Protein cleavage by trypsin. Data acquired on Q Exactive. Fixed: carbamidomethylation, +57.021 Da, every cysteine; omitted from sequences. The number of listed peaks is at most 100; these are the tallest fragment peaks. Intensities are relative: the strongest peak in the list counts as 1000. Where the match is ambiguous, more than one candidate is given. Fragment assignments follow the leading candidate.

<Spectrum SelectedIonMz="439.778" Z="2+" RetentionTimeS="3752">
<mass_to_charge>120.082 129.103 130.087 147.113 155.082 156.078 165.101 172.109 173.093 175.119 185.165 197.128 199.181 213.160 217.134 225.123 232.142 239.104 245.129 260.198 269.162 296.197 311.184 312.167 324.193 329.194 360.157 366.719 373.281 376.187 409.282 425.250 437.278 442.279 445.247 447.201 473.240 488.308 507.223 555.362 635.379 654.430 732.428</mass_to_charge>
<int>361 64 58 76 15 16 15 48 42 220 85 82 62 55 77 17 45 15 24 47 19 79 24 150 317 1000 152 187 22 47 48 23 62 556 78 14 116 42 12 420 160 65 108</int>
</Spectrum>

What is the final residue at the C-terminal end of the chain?
Residue: arginine (R).

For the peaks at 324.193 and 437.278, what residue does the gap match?
The residue matching the gap of 113.085 is leucine or isoleucine (L/I), residue mass 113.084.

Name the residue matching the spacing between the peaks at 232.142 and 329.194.
The distance between the peaks is 97.052, which fits the residue mass of proline (P), 97.053.

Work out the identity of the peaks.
{"y1": 175.119, "y2": 232.142, "y3": 329.194, "y4": 442.279, "y5": 555.362, "y6": 654.430, "b2": 225.123, "b3": 324.193, "b4": 437.278, "y3-H2O": 311.184, "y3-NH3": 312.167, "y4-NH3": 425.250, "a2": 197.128, "a3": 296.197, "a4": 409.282, "int. PG": 155.082, "int. IV-CO": 185.165, "int. IV": 213.160}

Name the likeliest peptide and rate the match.
  [-17.0265]-QIVLLPGR - 99%
Probably mixed in: FPFDIIK, 2+, precursor 440.25. Ions: y1 147.113, b2 245.129, y2 260.198, y3 373.281, y4 488.308, b4 507.223, y5 635.379, y6 732.428